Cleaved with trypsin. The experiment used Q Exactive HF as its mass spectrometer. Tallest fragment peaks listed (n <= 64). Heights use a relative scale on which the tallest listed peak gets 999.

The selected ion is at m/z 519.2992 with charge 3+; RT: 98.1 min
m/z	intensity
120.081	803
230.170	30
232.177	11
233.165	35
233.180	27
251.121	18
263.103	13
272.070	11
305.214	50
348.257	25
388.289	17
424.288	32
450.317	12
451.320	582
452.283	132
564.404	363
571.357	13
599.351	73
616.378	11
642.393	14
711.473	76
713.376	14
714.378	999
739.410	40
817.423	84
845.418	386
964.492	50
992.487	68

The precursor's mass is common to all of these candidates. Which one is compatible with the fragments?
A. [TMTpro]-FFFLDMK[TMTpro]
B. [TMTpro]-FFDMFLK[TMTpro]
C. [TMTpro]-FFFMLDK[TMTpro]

[TMTpro]-FFDMFLK[TMTpro], option B.

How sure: secure, 99%
Fragment ions: y1 = 451.32; y2 = 564.40; y3 = 711.47; b1 = 452.28; b2 = 599.35; b3 = 714.38; b4 = 845.42; b5 = 992.49; a1 = 424.29; a2 = 571.36; a4 = 817.42; a5 = 964.49; internal FD = 263.10; imm F = 120.08; whole tag = 305.21